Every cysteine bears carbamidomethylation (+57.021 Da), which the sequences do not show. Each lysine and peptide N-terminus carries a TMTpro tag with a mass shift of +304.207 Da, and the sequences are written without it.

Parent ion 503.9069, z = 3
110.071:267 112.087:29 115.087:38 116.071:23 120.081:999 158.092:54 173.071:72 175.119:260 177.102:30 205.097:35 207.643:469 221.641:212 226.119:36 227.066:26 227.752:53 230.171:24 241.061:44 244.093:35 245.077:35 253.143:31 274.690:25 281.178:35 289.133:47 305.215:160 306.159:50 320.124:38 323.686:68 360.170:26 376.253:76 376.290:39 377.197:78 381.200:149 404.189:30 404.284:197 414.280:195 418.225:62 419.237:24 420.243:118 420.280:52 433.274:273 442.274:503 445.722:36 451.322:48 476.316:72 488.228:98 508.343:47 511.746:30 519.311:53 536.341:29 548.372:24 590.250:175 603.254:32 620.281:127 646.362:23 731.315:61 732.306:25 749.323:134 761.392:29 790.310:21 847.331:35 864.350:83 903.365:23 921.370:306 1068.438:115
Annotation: 120.08 -> Imm-F, 442.27 -> b1, 921.37 -> y8, 110.07 -> Imm-H, 175.12 -> y1, 221.64 -> b1++, 414.28 -> a1, 305.22 -> cleaved tag, 381.20 -> b4++, 749.32 -> y6, 620.28 -> y5, 1068.44 -> y9, 488.23 -> y4-NH3, 864.35 -> y7, 377.20 -> y3, 323.69 -> b3++, 731.32 -> y6-H2O, 158.09 -> y1-NH3, 306.16 -> y2, 289.13 -> y2-NH3, 320.12 -> int(FGD), 445.72 -> b5++, 244.09 -> int(DQ), 205.10 -> int(FG), 245.08 -> int(DE), 847.33 -> y7-NH3, 603.25 -> y5-NH3, 177.10 -> int(FG-CO), 112.09 -> Imm-R-NH3, 761.39 -> b4, 360.17 -> y3-NH3, 227.07 -> int(DE-H2O), 732.31 -> y6-NH3, 903.37 -> y8-H2O, 646.36 -> b3
Ranking:
* HFGDEDQAMR: 99%
Chemical formula: C57[13C]7H97N17[15N]2O21S | Theoretical neutral mass: 1508.7003 Da | Precursor error: -0.9 ppm | Explained intensity: 67% | Cleavages seen: 8 of 9 | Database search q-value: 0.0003 | Measured neutral mass: 1508.699 Da

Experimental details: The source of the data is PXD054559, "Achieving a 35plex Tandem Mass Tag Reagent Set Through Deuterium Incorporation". Material from Homo sapiens was analysed. Sample conditions: material: cells. Digest: trypsin. Fragmentation was carried out by HCD.